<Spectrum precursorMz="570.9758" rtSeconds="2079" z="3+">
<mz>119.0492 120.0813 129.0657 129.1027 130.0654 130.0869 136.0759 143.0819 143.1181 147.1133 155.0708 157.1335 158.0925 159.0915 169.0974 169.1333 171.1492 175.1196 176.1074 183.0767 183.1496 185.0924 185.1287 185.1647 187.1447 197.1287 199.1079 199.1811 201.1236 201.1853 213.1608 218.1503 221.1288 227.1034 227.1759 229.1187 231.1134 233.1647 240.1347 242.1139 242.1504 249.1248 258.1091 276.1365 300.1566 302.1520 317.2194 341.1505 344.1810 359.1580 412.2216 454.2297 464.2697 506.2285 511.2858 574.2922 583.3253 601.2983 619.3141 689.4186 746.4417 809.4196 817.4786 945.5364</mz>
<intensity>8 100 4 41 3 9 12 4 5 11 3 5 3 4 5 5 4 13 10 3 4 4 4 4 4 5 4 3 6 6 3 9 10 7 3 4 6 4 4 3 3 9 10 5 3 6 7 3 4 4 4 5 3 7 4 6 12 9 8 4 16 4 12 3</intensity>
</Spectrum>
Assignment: FTAADLFQAGGTTLVAK [99%]
Mods: none
Chemical formula: C78H123N19O24
Observed mass: 1709.906 Da
Stretches of unproven order: F1-T2, A3-D5, G11-L14
Peaks accounted for: y1 (147.11) | y2 (218.15) | y3 (317.22) | y7 (689.42) | y8 (746.44) | y9 (817.48) | y10 (945.54) | b2 (249.12) | b5 (506.23) | b6 (619.31) | y1-H2O (129.10) | y1-NH3 (130.09) | y2-NH3 (201.12) | y10-H2O++ (464.27) | b2-H2O (231.11) | b3-H2O (302.15) | b6-H2O (601.30) | a2 (221.13) | internal AG (129.07) | internal AA (143.08) | internal LV-CO (185.16) | internal LV (213.16) | internal DL (229.12) | internal AAD (258.11) | internal FQ (276.14) | internal ADL (300.16) | internal TAAD (359.16) | immonium F (120.08)

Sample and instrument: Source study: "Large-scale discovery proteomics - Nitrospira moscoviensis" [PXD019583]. The material is from Nitrospira moscoviensis. For digestion, trypsin was used. Which instrument? Q Exactive.